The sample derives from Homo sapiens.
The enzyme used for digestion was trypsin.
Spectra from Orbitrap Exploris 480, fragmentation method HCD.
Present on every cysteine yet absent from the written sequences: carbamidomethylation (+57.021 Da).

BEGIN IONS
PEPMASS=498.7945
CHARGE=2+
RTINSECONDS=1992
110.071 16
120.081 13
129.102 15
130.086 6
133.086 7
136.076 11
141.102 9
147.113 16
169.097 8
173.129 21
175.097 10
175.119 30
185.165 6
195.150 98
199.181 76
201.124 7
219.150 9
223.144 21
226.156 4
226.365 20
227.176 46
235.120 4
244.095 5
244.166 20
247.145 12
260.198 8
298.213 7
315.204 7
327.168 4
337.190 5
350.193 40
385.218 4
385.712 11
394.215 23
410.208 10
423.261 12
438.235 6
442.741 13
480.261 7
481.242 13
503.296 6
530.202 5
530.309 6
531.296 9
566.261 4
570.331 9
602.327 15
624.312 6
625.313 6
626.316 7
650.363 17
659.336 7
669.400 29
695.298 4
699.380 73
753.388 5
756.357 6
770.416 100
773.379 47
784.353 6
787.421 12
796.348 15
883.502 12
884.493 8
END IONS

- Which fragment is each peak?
  770.416 → y7
199.181 → a2
699.380 → y6
227.176 → b2
350.193 → y6++
175.119 → y1
602.327 → y5
883.502 → y8
385.712 → y7++
298.213 → b3
753.388 → y7-NH3

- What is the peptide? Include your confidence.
  IIAPANLER 0.99

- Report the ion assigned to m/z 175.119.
  Peak m/z 175.119 -> y1: the last residue (R), charge 1+.